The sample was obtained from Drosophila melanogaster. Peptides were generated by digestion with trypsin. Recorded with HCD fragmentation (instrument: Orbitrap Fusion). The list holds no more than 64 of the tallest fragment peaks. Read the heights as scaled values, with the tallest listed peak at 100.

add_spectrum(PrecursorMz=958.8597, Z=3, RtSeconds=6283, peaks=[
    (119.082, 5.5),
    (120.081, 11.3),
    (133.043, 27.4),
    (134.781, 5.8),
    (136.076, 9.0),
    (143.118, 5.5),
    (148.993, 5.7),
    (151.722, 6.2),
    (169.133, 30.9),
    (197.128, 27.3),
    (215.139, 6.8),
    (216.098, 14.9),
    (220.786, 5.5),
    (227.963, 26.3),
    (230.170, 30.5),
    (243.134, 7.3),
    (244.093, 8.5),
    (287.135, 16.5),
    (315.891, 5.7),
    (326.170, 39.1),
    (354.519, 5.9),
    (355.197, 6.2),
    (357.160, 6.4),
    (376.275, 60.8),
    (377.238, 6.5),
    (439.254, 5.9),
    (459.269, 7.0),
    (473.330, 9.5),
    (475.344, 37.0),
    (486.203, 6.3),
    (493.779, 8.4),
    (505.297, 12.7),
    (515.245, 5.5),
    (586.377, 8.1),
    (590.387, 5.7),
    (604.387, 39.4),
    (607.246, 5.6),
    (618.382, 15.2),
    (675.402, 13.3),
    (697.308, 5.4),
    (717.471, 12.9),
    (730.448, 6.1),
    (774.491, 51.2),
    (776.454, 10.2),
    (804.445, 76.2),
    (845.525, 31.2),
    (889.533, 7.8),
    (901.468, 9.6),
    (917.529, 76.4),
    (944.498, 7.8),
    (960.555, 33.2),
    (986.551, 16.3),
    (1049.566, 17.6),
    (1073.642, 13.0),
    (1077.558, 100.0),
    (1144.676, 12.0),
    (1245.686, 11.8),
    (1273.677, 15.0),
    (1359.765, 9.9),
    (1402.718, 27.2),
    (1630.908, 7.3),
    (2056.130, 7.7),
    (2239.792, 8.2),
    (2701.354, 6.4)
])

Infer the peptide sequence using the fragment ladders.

The neutral mass of the precursor (m/z 958.8597, 3+) is 2873.557 Da.

y series, read from the C-terminus, beginning at water plus a proton (19.018):
y1 376.275: +357.257 = K(+229.16)
y2 475.344: +99.069 = V
y3 604.387: +129.043 = E
y4 717.471: +113.084 = L/I
y5 774.491: +57.020 = G
y6 845.525: +71.034 = A
y7 960.555: +115.030 = D
y8 1073.642: +113.087 = L/I
y9 1144.676: +71.034 = A
y11 1359.765: +215.089 = perhaps N + T, or Q + S (order unknown)
Whole peptide (MH+) minus the last y ion: 1514.80 = a stretch of undetermined residues

The b series is read from the N-terminus and starts from a proton (1.007):
b1 377.238: +376.231 = F with the terminal +229.16
b2 505.297: +128.059 = Q
b3 618.382: +113.085 = L/I
b4 675.402: +57.020 = G
b5 804.445: +129.043 = E
b6 917.529: +113.084 = L/I
b7 1077.558: +160.029 = C(+57.02)
b9 1273.677: +196.119 = perhaps P + V (order unknown)
b10 1402.718: +129.041 = E

b 1402.718 plus y 1359.765 differs from the neutral mass plus two protons by 113.09 = L/I

Together the steps give (tmt)-FQLGELC(cam)(196.119 Da)EL(215.089 Da)ALDAGLEVK(tmt), with each open stretch written as its mass. Any L could be I.

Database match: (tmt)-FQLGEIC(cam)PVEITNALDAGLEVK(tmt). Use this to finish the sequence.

- PV: calculated 196.121, observed 196.119
- TN: calculated 215.091, observed 215.089
Calculated mass 2873.561 Da; observed 2873.557 Da.

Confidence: very strong, 99%
Peaks accounted for: [(376.28, "y1 +K(tmt)"), (475.34, "y2 +V"), (604.39, "y3 +E"), (717.47, "y4 +L"), (774.49, "y5 +G"), (845.53, "y6 +A"), (960.56, "y7 +D"), (1073.64, "y8 +L"), (1144.68, "y9 +A"), (1359.77, "y11 +TN"), (377.24, "b1 +(tmt)-F"), (505.30, "b2 +Q"), (618.38, "b3 +L"), (675.40, "b4 +G"), (804.45, "b5 +E"), (917.53, "b6 +I"), (1077.56, "b7 +C(cam)"), (1273.68, "b9 +PV"), (1402.72, "b10 +E"), (586.38, "y3-H2O"), (590.39, "a3"), (776.45, "a5"), (889.53, "a6"), (1049.57, "a7"), (1245.69, "a9"), (169.13, "int PV-CO"), (197.13, "int PV"), (215.14, "int IT"), (216.10, "int TN"), (243.13, "int EI"), (244.09, "int DAG"), (287.14, "int TNA"), (326.17, "int PVE"), (357.16, "int C(cam)PV"), (439.25, "int PVEI"), (486.20, "int C(cam)PVE"), (120.08, "imm F"), (133.04, "imm C(cam)"), (230.17, "tag ion")]